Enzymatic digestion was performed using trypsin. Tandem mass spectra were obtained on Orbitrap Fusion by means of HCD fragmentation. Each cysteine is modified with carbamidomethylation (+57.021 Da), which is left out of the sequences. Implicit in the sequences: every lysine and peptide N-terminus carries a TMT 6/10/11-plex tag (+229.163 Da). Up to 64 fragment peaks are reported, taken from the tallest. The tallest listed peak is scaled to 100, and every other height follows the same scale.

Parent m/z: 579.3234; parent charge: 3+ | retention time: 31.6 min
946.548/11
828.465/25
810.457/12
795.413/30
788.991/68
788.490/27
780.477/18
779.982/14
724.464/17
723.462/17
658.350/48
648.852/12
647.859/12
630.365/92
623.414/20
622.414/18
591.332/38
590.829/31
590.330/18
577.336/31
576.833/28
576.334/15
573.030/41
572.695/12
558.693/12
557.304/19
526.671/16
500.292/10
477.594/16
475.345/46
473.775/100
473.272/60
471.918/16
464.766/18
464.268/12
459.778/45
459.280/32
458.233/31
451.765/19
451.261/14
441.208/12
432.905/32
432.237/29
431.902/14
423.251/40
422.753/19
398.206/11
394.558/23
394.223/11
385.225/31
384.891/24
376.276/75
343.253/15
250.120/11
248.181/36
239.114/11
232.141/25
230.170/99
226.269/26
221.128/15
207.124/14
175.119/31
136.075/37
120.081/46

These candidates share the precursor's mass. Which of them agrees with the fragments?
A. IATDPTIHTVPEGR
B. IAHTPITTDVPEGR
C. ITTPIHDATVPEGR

Answer: A (IATDPTIHTVPEGR).

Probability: 99%
Fragment assignments: 175.119 y1 +R, 232.141 y2 +G, 458.233 y4 +PE, 557.304 y5 +V, 658.350 y6 +T, 795.413 y7 +H, 398.206 y7(2+), 343.253 b1 +I, 630.365 b4 +ATD, 828.465 b6 +PT, 590.330 b9(2+) +IHT, 441.208 y4-NH3, 810.457 b6-H2O, 230.170 tag ion